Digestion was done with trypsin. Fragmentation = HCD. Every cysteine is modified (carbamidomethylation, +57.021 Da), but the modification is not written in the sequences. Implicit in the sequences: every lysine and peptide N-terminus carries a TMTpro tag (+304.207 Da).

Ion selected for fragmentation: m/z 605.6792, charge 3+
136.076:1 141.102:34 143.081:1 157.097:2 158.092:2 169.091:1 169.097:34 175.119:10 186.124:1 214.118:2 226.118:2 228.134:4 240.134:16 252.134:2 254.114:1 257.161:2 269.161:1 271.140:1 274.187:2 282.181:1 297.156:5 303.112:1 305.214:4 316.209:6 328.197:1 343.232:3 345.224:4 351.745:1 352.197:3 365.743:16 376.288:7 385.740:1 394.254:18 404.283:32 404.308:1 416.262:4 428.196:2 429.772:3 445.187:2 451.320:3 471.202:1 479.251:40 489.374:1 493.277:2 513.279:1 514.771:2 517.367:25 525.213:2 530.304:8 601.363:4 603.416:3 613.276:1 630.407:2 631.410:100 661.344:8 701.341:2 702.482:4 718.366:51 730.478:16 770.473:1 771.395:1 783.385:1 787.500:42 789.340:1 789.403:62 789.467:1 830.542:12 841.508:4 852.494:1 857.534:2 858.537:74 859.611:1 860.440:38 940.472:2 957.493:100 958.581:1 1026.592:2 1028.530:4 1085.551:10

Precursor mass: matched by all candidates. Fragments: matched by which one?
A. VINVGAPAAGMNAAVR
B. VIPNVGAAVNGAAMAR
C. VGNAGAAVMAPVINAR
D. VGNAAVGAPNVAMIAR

Option A.

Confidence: near certain
Annotation: internal AP-CO at 141.10, internal AA at 143.08, internal VG at 157.10, y1-NH3 at 158.09, internal AP at 169.10, y1 at 175.12, internal NV-CO at 186.12, internal NV at 214.12, internal GAP at 226.12, internal IN at 228.13, internal APA at 240.13, y2-NH3 at 257.16, internal NVG at 271.14, y2 at 274.19, internal GAPA at 297.16, internal GMN at 303.11, whole tag at 305.21, y3-NH3 at 328.20, y3 at 345.22, a1 at 376.29, b1 at 404.28, y4 at 416.26, internal PAAGM at 428.20, y10²⁺ at 479.25, a2 at 489.37, y5-NH3 at 513.28, y11²⁺ at 514.77, b2 at 517.37, y5 at 530.30, a3 at 603.42, b3 at 631.41, y6 at 661.34, y7-NH3 at 701.34, a4 at 702.48, y7 at 718.37, b4 at 730.48, b5-NH3 at 770.47, b5 at 787.50, y8 at 789.40, a6 at 830.54, b6-NH3 at 841.51, b6 at 858.54, y9 at 860.44, y10-NH3 at 940.47, y10 at 957.49, y11 at 1028.53, y12 at 1085.55